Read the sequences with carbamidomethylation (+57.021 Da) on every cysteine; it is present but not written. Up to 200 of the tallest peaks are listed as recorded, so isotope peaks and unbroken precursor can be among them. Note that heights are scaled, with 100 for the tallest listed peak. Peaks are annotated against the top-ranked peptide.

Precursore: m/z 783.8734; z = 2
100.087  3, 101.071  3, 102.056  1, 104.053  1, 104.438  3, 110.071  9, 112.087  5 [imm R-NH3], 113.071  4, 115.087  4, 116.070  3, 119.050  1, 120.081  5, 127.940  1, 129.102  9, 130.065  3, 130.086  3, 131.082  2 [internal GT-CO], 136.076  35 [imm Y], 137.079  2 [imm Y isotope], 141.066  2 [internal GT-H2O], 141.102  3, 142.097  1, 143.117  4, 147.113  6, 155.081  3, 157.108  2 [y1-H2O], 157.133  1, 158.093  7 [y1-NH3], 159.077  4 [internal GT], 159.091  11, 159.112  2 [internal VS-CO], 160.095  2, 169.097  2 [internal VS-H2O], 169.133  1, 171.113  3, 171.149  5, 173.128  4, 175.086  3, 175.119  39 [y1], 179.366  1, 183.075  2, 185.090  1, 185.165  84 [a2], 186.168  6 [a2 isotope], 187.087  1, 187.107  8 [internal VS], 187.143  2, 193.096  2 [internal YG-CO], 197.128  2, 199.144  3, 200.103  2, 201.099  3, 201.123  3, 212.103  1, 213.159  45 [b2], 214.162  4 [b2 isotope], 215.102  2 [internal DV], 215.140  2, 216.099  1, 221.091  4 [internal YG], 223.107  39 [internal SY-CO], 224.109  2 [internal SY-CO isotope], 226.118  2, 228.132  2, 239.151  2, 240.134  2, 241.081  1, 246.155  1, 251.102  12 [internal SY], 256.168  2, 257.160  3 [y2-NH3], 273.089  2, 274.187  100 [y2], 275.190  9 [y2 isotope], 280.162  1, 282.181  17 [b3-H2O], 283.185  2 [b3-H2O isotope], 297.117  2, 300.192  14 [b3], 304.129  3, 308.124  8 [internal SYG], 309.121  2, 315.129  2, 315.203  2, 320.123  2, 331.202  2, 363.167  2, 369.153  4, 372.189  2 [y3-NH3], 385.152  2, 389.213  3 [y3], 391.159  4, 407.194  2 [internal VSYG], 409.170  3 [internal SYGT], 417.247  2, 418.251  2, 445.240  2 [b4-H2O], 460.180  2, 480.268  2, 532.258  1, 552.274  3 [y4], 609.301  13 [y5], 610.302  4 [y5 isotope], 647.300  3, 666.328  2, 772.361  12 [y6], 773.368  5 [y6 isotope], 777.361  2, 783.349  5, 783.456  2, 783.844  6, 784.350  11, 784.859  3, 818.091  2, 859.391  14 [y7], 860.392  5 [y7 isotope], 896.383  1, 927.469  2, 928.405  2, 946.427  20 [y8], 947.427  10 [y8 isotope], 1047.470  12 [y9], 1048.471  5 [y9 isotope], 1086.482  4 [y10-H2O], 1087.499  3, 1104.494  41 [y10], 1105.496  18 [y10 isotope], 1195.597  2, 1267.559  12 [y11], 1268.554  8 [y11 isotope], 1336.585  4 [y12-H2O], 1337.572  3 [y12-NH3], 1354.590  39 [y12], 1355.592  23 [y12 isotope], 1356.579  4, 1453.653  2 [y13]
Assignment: IVSYGTSSYGYDVR (near certain, 99%)
Modified residues: none
Precursor error: -2.5 ppm
Neutral mass: 1565.732 Da
Order taken from the database: none

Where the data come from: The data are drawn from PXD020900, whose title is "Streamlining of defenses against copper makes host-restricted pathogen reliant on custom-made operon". Biological source: Bordetella bronchiseptica. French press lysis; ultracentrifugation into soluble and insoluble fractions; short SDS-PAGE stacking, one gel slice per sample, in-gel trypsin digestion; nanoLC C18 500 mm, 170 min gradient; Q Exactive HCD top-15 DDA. Sample conditions: material: cells; medium: Stainer-Scholte medium. For digestion, trypsin was used. The mass spectrometer was Q Exactive.